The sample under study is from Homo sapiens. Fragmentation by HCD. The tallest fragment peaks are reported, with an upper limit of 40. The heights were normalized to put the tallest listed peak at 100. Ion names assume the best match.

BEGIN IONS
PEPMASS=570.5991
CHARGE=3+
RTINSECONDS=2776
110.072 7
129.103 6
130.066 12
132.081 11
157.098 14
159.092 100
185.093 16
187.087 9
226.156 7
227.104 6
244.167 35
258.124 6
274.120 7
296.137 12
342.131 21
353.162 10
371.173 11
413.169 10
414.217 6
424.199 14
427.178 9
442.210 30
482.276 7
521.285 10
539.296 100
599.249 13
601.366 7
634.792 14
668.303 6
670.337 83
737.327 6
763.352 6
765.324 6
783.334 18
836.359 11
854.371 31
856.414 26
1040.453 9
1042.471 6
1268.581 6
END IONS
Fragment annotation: 244.17: y2 +PK, 482.28: y4 +TH, 539.30: y5 +G, 670.34: y6 +M, 856.41: y7 +W, 1268.58: y11, 634.79: y11(2+), 763.35: y13(2+) +WA, 185.09: b2 +PS, 371.17: b3 +W, 442.21: b4 +A, 668.30: b6 +PE, 783.33: b7 +D, 854.37: b8 +A, 1040.45: b9 +W, 129.10: y1-H2O, 226.16: y2-H2O, 521.29: y5-H2O, 353.16: b3-H2O, 424.20: b4-H2O, 765.32: b7-H2O, 836.36: b8-H2O, 157.10: a2, 414.22: a4, 227.10: int(PE), 258.12: int(WA), 274.12: int(SW), 296.14: int(GTH), 342.13: int(PED), 413.17: int(APED), 427.18: int(MGTH), 599.25: int(PEDAW), 110.07: H immonium, 159.09: W immonium
Call: PSWAPEDAWMGTHPK
Probability correct: 0.99
Alternatives: nothing close
Molecular formula: C78H108N20O22S; Monoisotopic mass: 1708.7668 Da; Precursor error: +5.1 ppm; Source protein: tRNA-splicing endonuclease subunit Sen15 (TSEN15, Q8WW01); Species: Homo sapiens; Order not fixed by the main ion series: P1-S2, P5-E6, T12-H13, P14-K15